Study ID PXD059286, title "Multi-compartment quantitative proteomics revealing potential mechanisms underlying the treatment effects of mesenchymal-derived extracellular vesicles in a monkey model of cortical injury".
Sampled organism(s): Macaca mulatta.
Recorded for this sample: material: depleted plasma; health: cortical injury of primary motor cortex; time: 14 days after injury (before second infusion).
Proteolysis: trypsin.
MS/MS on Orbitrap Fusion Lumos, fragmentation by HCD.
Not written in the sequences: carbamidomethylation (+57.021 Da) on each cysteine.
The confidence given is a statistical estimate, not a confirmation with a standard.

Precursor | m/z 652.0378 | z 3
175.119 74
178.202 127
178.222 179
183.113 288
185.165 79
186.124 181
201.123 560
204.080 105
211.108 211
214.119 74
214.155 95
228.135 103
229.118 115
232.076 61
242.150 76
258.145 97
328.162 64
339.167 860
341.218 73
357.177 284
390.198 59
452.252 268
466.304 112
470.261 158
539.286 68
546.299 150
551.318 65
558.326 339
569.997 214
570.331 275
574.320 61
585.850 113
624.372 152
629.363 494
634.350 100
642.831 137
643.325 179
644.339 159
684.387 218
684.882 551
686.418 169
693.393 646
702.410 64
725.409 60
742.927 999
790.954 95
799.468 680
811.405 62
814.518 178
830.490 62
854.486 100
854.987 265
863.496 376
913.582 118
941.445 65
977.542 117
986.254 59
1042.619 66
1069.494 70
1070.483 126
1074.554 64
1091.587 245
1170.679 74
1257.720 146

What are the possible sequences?
EVQLVQSGAEVKKPGASVK, 99%

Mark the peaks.
ion	m/z
y15^2+	742.927
b3-H2O	339.167
y16^2+	799.468
y14^2+	693.393
a2	201.123
y14-NH3^2+	684.882
y13^2+	629.363
y17^2+	863.496
y6	558.326
b3	357.177
b4-H2O	452.252
y17-NH3^2+	854.987
y14-H2O^2+	684.387
b2-H2O	211.108
y8	814.518
y7	686.418
b4	470.261
y13	1257.720
y9	913.582
b2	229.118
y12^2+	585.850
internal-VQ	228.135
y17-H2O^2+	854.486
internal-ASV	258.145
y16-NH3^2+	790.954
internal-QL-CO	214.155
internal-QL	242.150
y12	1170.679
internal-VQL	341.218
y10	1042.619
b5-H2O	551.318
Probably mixed in: NVNFQKAINEK (2+), giving b2 214.119, b3 328.162, y3 390.198, y5 574.320, y6 702.410, y8 977.542, y9 1091.587